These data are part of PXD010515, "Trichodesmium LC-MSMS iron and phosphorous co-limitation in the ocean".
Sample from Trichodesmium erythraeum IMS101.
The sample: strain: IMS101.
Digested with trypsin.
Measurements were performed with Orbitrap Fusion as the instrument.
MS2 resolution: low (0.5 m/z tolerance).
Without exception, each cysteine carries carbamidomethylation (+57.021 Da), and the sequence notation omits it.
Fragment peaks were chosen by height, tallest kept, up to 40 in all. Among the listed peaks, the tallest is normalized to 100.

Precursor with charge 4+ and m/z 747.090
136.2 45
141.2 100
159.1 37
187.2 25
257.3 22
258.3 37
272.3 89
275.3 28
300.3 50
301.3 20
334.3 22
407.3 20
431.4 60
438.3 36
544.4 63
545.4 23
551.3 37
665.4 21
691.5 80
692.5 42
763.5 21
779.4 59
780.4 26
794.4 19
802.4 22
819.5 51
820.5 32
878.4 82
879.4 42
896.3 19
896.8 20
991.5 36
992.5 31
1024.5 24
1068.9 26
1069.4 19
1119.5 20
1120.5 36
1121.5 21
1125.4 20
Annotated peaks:
275.3 y2 +QK
438.3 y3 +Y
551.3 y4 +L
665.4 y5 +N
794.4 y6 +E
1024.5 y8 +TE
896.3 y23+++
300.3 b2 +IW
257.3 y2-H2O
272.3 a2
136.2 immonium Y
159.1 immonium W
Best hit: IWYGIATAHDFETHDGM[+15.9949]TEENLYQK, very likely
Modified residues: oxidation on M17
Cleavages seen: 7 of 24
Measured neutral mass: 2984.331 Da
Stretches of unproven order: I1-W2, Y3-M17, T18-E19, Q24-K25